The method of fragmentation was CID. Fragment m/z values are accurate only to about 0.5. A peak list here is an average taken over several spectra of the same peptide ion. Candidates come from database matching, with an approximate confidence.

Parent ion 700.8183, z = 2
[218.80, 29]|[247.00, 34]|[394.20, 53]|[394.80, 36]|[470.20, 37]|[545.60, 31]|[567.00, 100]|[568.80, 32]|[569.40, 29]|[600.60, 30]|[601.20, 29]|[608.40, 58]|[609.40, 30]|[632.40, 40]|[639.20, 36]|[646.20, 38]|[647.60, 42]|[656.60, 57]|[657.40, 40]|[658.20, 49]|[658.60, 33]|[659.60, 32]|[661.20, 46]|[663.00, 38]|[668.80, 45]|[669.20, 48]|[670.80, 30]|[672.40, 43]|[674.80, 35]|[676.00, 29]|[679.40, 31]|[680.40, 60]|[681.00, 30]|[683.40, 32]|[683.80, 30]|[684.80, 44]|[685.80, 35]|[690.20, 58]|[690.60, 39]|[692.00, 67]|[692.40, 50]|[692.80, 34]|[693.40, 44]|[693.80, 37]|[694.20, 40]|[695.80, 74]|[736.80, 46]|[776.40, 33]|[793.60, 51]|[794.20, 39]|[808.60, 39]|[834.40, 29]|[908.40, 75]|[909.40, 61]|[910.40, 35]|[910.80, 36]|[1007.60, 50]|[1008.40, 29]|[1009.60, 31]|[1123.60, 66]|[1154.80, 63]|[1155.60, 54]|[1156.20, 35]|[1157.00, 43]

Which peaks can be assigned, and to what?
| m/z | ion |
|---|---|
| 908.40 | y7 |
| 692.00 | precursor-H2O++ |
| 1123.60 | b9 |
| 1154.80 | y9 |
| 680.40 | y5 |
| 608.40 | b5 |
| 394.20 | b3 |
| 793.60 | y6 |
| 1007.60 | y8 |
| 609.40 | b5 13C |
| 1008.40 | y8 13C |
| 834.40 | b7 |

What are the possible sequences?
M[+15.9949]VM[+15.9949]VDLLC[+57.0215]EMK (very high)

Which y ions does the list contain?
y5, y6, y7, y8 and y9.

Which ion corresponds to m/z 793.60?
The signal at m/z 793.60 corresponds to y6, namely the last 6 residues (LLCEMK), charge 1+.